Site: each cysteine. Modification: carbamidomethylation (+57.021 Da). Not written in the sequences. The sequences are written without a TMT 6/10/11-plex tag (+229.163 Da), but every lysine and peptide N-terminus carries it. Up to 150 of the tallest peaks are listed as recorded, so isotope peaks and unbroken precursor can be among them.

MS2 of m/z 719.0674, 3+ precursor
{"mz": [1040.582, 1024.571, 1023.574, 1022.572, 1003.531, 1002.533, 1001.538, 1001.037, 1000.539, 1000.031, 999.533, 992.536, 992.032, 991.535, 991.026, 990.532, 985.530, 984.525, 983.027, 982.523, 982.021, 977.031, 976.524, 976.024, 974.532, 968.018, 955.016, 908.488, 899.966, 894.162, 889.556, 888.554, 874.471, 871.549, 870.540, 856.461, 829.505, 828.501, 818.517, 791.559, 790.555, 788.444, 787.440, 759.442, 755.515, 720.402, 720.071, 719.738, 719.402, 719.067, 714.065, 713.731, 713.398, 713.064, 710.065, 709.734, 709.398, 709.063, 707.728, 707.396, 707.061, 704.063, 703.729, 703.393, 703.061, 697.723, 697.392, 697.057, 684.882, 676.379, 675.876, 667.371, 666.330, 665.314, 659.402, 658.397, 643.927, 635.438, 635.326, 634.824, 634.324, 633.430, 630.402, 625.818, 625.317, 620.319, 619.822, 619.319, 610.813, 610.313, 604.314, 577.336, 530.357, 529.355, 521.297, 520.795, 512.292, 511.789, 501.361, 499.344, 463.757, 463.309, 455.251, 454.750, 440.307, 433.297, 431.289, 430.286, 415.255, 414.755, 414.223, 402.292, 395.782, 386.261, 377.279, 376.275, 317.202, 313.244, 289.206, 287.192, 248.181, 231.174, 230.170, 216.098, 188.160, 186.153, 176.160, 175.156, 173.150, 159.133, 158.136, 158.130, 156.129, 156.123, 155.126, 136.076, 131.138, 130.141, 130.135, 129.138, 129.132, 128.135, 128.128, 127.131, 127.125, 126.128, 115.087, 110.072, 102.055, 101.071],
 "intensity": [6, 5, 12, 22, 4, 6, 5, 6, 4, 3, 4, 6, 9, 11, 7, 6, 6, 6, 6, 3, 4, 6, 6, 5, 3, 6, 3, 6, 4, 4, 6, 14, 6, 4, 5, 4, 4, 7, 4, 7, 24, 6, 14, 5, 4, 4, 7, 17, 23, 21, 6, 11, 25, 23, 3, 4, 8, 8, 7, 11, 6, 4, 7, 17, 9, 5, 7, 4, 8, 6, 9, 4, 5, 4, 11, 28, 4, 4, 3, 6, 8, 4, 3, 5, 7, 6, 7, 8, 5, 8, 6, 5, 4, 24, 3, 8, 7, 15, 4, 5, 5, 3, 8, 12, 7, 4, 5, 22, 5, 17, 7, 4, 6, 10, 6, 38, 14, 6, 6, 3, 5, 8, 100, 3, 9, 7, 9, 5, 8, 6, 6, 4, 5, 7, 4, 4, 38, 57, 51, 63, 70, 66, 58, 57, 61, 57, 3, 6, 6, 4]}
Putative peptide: SLVEESQLPDGKK and a calcium ion in place of two protons (+37.947 Da), position not fixed by the fragments 90%
From protein: Titin (Ttn, A2ASS6); Taxon: Mus musculus
What each peak is: 376.275 = y1 | 790.555 = y3 | 395.782 = y3 2+ | 1040.582 = y5 | 520.795 = y5 2+ | 577.336 = y6 2+ | 684.882 = y8 2+ | 317.202 = b1 | 430.286 = b2 | 529.355 = b3 | 658.397 = b4 | 787.440 = b5 | 874.471 = b6 | 1002.533 = b7 | 463.757 = y4-NH3 2+ | 1022.572 = y5-H2O | 511.789 = y5-H2O 2+ | 675.876 = y8-H2O 2+ | 856.461 = b6-H2O | 984.525 = b7-H2O | 289.206 = a1 | 402.292 = a2 | 501.361 = a3 | 630.402 = a4 | 759.442 = a5 | 974.532 = a7 | 713.064 = prec-H2O 3+ | 719.067 = prec 3+ | 665.314 = int(PD(+37.95)GK) | 101.071 = Q immonium | 102.055 = E immonium | 230.170 = intact tag | 126.128 = reporter ion | 127.125 = reporter ion | 127.131 = reporter ion | 128.128 = reporter ion | 128.135 = reporter ion | 129.132 = reporter ion | 129.138 = reporter ion | 130.135 = reporter ion | 130.141 = reporter ion | 131.138 = reporter ion | 231.174 = intact tag isotope | 377.279 = y1 isotope | 431.289 = b2 isotope | 512.292 = y5-H2O 2+ isotope | 521.297 = y5 2+ isotope | 530.357 = b3 isotope | 659.402 = b4 isotope | 676.379 = y8-H2O 2+ isotope | 713.398 = prec-H2O 3+ isotope | 713.731 = prec-H2O 3+ 2nd isotope | 714.065 = prec-H2O 3+ 3rd isotope | 719.402 = prec 3+ isotope | 719.738 = prec 3+ 2nd isotope | 720.071 = prec 3+ 3rd isotope | 788.444 = b5 isotope | 791.559 = y3 isotope | 985.530 = b7-H2O isotope | 1003.531 = b7 isotope | 1023.574 = y5-H2O isotope | 1024.571 = y5-H2O 2nd isotope

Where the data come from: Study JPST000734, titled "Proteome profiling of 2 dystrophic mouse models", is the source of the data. Biological source: Mus musculus. Sample conditions: strain: C57BL/6 background; material: tibialis anterior muscle; health: mixed: healthy and Duchenne muscular dystrophy models; multiplexed genotypes: wild type, mdx, mdx52 (3 mice each); fraction: IEF fraction 63. Enzyme used for proteolysis: trypsin. Fragment spectra were generated by HCD and measured on Q Exactive.